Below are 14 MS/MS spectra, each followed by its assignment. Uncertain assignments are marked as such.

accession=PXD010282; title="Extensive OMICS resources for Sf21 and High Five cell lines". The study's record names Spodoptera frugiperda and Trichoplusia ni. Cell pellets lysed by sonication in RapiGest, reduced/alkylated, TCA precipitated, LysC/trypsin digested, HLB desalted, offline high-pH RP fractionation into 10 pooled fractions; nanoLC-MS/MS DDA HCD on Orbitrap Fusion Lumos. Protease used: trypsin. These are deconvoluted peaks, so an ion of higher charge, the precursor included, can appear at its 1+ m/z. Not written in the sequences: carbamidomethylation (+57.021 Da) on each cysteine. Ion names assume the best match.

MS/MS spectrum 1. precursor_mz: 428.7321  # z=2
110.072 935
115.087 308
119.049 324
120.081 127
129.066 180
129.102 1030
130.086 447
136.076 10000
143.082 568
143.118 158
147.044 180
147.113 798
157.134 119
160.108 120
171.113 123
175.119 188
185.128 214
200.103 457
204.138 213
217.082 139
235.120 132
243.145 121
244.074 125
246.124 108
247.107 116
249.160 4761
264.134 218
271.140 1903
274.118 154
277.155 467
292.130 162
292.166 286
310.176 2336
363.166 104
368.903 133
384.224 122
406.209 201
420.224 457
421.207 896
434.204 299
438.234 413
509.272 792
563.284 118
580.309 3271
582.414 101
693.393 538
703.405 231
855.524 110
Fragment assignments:
internal AA-CO: 115.087
y1-H2O: 129.102
y1-NH3: 130.086
imm. Y: 136.076
internal AA: 143.082
y1: 147.113
internal IA-CO: 157.134
internal IA: 185.128
internal AQ: 200.103
a2: 249.160
internal QY-CO: 264.134
internal AAQ: 271.140
b2: 277.155
internal QY: 292.130
y2-H2O: 292.166
y2: 310.176
internal AQY: 363.166
internal IAAQ: 384.224
y3-H2O: 420.224
y3-NH3: 421.207
internal AAQY: 434.204
y3: 438.234
y4: 509.272
y5-NH3: 563.284
y5: 580.309
y6: 693.393
Candidate: YIAAQYK (confidence 98%)

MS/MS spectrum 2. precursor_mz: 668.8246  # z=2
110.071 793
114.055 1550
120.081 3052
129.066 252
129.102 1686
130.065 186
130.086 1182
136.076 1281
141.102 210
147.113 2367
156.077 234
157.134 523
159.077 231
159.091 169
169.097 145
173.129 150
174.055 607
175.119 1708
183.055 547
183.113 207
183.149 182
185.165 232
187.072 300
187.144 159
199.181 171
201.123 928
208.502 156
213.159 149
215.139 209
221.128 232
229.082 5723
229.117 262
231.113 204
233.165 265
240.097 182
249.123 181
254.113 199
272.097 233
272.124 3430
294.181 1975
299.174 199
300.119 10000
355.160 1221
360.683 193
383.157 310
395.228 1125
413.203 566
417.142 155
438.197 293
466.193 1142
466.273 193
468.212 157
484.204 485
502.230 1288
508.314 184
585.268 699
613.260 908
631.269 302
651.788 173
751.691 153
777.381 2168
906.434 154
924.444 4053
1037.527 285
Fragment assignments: nothing assigned
Candidate: none found

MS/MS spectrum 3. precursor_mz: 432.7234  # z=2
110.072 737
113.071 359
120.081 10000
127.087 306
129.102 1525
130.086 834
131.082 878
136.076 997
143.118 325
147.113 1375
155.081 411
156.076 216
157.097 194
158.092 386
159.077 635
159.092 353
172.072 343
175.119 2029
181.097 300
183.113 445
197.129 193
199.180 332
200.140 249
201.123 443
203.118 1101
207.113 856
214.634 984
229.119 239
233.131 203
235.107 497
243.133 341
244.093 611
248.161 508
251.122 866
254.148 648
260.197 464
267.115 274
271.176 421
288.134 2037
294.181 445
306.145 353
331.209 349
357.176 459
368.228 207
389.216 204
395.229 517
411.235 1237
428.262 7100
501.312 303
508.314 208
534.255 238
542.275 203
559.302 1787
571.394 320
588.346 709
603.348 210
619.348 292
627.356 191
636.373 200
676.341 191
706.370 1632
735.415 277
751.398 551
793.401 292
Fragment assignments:
imm. F: 120.081
internal PG-CO: 127.087
internal GV-CO: 129.102
a2: 131.082
internal PG: 155.081
internal GV: 157.097
y1-NH3: 158.092
b2: 159.077
y1: 175.119
internal SF-CO: 207.113
y4^2+: 214.634
internal SF: 235.107
internal PGV: 254.148
b3-H2O: 288.134
b3: 306.145
y3: 331.209
y4-NH3: 411.235
y4: 428.262
y5-NH3: 542.275
y5: 559.302
y6: 706.370
y7: 793.401
Candidate: ASFMPGVR (confidence 95%)
Species: Spodoptera frugiperda

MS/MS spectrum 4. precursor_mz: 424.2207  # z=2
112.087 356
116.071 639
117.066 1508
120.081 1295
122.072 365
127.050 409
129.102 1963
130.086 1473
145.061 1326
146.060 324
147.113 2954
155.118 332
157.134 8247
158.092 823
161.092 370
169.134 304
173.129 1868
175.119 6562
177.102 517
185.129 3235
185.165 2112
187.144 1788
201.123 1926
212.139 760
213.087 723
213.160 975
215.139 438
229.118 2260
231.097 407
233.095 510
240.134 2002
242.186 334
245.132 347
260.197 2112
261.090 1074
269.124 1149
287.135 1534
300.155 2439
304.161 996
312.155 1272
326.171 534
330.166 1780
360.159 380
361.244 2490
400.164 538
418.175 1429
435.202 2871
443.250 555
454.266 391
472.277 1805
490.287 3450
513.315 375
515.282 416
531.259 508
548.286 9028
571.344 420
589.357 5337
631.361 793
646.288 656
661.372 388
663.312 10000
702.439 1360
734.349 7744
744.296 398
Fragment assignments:
imm. R-NH3: 112.087
a2: 157.134
y1-NH3: 158.092
y1: 175.119
b2: 185.129
internal DL-CO: 201.123
internal DL: 229.118
internal ME-CO: 233.095
internal LM: 245.132
internal ME: 261.090
y2-NH3: 287.135
b3: 300.155
y2: 304.161
internal DLM: 360.159
y3-NH3: 418.175
y3: 435.202
y4-NH3: 531.259
y4: 548.286
y5-NH3: 646.288
y5: 663.312
y6: 734.349
Candidate: LADLMER (confidence 95%)

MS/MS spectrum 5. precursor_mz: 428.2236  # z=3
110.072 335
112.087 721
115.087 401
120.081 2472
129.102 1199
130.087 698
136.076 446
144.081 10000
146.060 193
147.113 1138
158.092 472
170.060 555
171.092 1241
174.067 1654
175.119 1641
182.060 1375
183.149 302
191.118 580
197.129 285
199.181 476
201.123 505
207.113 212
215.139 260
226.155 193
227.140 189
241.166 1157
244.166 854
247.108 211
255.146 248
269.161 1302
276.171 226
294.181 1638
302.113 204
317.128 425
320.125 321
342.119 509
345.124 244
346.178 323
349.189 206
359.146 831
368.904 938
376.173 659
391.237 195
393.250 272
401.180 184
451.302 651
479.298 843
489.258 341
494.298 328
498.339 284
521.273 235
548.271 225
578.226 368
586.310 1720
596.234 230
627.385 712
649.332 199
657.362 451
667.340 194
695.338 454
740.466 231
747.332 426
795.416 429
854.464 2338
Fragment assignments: nothing assigned
Candidate: none found

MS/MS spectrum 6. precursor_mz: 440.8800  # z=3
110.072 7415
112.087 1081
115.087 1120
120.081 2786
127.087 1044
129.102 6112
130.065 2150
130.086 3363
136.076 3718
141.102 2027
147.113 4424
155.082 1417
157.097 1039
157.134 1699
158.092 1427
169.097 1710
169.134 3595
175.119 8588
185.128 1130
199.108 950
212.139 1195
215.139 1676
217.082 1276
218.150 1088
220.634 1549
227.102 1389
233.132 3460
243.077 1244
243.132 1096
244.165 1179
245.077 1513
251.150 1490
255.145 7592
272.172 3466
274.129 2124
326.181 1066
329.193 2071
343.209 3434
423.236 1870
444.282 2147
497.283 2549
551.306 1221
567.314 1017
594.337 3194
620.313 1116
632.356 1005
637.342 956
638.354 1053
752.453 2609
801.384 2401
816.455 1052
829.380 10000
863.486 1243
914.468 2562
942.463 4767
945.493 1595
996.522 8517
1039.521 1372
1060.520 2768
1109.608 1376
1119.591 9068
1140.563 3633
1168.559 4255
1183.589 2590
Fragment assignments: nothing assigned
Candidate: not identified

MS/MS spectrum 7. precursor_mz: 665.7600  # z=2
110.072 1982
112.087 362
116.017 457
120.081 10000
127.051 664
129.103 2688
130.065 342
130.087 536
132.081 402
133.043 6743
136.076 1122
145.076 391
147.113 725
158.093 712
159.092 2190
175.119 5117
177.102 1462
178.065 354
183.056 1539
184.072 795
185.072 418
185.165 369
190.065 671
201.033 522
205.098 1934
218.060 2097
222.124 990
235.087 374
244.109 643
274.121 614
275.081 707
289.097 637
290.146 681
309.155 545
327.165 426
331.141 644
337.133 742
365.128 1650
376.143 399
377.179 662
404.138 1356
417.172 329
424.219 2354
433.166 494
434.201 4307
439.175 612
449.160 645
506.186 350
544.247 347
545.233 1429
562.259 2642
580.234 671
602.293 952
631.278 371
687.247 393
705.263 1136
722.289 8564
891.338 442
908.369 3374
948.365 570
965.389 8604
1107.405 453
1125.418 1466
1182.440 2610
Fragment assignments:
imm. R-NH3: 112.087
imm. F: 120.081
imm. C(cam): 133.043
y1-NH3: 158.093
imm. W: 159.092
y1: 175.119
a2: 177.102
internal GC-CO: 190.065
b2: 205.098
internal GC: 218.060
internal GW: 244.109
internal GCG: 275.081
internal CQ: 289.097
y2: 290.146
a3: 337.133
b3: 365.128
y3: 377.179
b4-H2O: 404.138
y4-NH3: 417.172
y4: 434.201
y5-H2O: 544.247
y5-NH3: 545.233
y5: 562.259
y6-NH3: 705.263
y6: 722.289
y7-NH3: 891.338
y7: 908.369
y8-NH3: 948.365
y8: 965.389
y9-H2O: 1107.405
y9: 1125.418
y10: 1182.440
Candidate: FGCGWCQGSDR picked at isotope +1 (confidence 90%)

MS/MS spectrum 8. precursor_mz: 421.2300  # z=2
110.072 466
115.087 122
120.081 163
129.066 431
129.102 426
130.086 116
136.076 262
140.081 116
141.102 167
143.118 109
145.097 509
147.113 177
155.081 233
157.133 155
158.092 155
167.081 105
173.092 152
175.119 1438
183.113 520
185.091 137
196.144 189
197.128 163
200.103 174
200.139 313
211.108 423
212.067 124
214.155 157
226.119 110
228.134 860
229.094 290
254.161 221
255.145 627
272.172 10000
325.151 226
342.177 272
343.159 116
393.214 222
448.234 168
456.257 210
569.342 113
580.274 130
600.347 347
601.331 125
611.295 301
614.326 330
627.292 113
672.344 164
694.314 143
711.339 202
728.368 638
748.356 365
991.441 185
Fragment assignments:
y1-NH3: 158.092
y1: 175.119
a2: 200.139
b2-NH3: 211.108
b2: 228.134
internal NN: 229.094
y2-H2O: 254.161
y2-NH3: 255.145
y2: 272.172
b3-NH3: 325.151
b3: 342.177
internal NLD: 343.159
y5: 614.326
y6-NH3: 711.339
y6: 728.368
Candidate: INNLDPR (confidence 75%)

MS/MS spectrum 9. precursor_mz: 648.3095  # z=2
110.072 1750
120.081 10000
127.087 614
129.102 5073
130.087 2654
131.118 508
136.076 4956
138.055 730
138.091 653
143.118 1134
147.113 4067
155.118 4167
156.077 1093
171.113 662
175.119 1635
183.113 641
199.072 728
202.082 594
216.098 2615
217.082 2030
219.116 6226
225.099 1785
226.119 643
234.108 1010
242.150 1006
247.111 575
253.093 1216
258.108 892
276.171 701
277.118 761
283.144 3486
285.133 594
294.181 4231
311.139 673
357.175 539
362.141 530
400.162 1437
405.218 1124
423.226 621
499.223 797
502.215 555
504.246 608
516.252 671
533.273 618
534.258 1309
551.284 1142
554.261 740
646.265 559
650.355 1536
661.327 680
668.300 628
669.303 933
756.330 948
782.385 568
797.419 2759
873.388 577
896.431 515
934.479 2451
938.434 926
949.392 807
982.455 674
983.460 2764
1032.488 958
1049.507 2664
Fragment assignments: nothing assigned
Candidate: no confident match

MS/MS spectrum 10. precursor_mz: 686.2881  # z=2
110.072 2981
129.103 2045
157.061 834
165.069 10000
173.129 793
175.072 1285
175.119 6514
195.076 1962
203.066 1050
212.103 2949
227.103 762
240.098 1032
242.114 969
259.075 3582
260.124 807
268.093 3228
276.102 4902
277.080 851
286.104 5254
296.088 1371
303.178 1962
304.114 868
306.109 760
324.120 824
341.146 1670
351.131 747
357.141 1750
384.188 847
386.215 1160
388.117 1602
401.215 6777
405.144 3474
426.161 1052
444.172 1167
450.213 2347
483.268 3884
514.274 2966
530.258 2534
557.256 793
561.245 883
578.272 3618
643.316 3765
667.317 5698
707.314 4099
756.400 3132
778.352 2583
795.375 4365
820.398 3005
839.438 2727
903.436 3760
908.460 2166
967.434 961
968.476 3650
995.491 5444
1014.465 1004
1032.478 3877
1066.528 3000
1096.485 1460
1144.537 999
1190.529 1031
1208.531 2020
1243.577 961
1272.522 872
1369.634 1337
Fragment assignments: nothing assigned
Candidate: none found

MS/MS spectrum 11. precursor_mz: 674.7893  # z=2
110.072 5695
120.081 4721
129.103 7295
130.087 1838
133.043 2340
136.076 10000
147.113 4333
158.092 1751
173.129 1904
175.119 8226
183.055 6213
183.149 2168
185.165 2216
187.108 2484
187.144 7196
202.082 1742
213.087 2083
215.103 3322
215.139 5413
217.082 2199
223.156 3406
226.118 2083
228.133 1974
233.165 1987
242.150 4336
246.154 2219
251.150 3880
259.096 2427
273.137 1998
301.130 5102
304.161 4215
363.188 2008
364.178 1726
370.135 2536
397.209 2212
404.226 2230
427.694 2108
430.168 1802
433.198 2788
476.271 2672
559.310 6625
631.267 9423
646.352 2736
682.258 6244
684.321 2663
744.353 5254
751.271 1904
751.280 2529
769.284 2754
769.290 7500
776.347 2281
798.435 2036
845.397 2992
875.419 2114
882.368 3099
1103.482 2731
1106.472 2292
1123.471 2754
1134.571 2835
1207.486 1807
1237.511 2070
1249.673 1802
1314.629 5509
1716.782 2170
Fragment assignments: nothing assigned
Candidate: not identified

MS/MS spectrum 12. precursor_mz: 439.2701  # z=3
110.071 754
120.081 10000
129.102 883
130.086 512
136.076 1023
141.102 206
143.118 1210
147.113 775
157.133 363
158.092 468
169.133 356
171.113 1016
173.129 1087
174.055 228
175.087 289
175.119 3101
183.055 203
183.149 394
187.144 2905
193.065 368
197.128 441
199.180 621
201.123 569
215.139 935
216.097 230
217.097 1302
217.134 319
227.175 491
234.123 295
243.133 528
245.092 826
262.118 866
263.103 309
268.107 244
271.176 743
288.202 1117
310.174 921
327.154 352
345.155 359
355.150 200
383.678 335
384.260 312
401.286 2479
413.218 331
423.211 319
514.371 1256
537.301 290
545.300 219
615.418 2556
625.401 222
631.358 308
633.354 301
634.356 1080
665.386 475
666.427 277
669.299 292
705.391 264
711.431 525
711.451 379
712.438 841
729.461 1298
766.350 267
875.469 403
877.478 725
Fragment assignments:
imm. H: 110.071
y1-NH3: 158.092
y1: 175.119
y2-NH3: 271.176
y2: 288.202
y3-NH3: 384.260
y3: 401.286
y4: 514.371
Candidate: AGVRSPHPILLR (confidence 85%)
Species: Spodoptera frugiperda

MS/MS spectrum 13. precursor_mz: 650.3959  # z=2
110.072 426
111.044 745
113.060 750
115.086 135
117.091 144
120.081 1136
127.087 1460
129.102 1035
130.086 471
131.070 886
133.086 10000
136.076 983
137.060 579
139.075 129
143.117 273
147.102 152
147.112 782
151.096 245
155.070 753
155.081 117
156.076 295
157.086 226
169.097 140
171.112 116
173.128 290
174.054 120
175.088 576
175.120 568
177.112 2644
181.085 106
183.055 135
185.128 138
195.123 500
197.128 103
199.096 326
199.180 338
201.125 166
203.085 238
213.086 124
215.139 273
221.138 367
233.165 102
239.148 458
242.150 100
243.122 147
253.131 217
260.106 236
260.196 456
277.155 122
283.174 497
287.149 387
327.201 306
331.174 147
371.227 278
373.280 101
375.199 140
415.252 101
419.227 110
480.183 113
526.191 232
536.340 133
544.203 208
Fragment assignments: nothing assigned
Candidate: unidentified

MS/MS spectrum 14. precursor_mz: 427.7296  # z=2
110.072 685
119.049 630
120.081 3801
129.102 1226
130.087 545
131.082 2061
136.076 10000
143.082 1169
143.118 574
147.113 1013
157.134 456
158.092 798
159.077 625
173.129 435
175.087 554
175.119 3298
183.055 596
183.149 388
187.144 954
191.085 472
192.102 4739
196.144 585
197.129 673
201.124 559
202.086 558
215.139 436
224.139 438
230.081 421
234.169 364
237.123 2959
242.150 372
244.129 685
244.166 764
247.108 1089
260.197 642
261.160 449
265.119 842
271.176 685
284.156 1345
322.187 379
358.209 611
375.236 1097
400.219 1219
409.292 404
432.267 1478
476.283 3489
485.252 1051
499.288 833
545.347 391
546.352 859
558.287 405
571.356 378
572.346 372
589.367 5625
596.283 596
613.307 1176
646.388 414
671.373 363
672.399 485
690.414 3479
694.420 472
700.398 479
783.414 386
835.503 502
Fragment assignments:
imm. F: 120.081
imm. Y: 136.076
y1-NH3: 158.092
y1: 175.119
b3-H2O: 224.139
b3: 242.150
y2: 322.187
y3: 485.252
y4-NH3: 596.283
y4: 613.307
y6: 783.414
Candidate: AGLQYFR (confidence 65%)